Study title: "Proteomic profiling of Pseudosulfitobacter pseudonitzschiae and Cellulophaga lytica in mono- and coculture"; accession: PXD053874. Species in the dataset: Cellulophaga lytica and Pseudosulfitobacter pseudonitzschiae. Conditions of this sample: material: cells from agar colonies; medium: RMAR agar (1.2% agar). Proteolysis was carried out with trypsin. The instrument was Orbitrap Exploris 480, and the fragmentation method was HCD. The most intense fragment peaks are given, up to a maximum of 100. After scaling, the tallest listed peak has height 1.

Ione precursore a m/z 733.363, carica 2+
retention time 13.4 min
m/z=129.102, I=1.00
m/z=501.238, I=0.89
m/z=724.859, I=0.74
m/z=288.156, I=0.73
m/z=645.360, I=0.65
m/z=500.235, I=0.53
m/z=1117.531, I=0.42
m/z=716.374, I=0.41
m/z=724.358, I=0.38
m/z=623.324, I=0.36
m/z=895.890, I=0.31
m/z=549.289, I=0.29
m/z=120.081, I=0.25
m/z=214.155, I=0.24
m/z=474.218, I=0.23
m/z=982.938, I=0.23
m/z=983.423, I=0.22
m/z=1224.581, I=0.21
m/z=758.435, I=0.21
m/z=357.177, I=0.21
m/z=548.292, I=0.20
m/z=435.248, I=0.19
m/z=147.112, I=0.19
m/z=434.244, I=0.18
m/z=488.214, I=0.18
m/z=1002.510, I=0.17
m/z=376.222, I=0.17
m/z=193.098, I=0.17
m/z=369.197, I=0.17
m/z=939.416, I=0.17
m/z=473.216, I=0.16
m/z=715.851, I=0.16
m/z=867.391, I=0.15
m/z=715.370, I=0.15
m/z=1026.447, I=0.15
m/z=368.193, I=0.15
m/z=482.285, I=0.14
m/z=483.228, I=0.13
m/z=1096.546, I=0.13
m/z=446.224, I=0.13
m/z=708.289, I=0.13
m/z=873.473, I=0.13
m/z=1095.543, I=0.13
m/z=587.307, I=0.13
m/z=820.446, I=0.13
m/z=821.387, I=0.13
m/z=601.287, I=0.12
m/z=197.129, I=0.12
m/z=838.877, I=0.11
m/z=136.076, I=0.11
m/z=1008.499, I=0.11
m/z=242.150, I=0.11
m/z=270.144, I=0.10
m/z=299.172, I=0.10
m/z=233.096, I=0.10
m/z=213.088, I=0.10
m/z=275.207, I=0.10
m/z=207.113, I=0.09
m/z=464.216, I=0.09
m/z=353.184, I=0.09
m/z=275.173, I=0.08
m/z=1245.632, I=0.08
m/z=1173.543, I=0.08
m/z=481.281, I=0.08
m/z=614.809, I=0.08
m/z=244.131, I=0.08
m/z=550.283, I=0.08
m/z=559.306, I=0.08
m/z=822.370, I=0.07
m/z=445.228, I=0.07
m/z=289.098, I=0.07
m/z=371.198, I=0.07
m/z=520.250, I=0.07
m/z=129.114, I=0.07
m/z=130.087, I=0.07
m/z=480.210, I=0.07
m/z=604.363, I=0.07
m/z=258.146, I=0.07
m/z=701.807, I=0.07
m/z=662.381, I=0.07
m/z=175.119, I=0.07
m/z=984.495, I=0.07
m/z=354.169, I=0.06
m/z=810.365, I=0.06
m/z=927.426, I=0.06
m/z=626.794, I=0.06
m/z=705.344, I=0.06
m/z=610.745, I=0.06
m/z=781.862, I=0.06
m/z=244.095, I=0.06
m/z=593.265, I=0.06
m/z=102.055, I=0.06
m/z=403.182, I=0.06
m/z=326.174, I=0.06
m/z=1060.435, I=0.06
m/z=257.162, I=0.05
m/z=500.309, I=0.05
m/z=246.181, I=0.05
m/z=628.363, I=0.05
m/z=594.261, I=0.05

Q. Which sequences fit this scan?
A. GYKDEDLPTATQK
ID confidence: confident

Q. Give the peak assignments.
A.
- imm(E), 102.055
- y1-H2O+, 129.102
- y1-NH3+, 130.087
- imm(Y), 136.076
- y1+, 147.112
- a2+, 193.098
- y2-H2O+, 257.162
- y2-NH3+, 258.146
- PTA internal, 270.144
- y2+, 275.173
- DLP internal, 326.174
- y3+, 376.222
- b4+, 464.216
- b9-H2O++, 501.238
- b5+, 593.265
- y11-NH3++, 614.809
- y11++, 623.324
- y6+, 645.360
- b6+, 708.289
- parent-H2O++, 724.358
- parent-NH3++, 724.859
- y7+, 758.435
- y8+, 873.473
- y9-H2O+, 984.495
- y9+, 1002.510
- y10+, 1117.531
- b11-H2O+, 1173.543
- y11+, 1245.632

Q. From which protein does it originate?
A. Coproporphyrinogen-III oxidase (Celly_2211, F0RFQ7, Cellulophaga lytica), residues 254 to 266.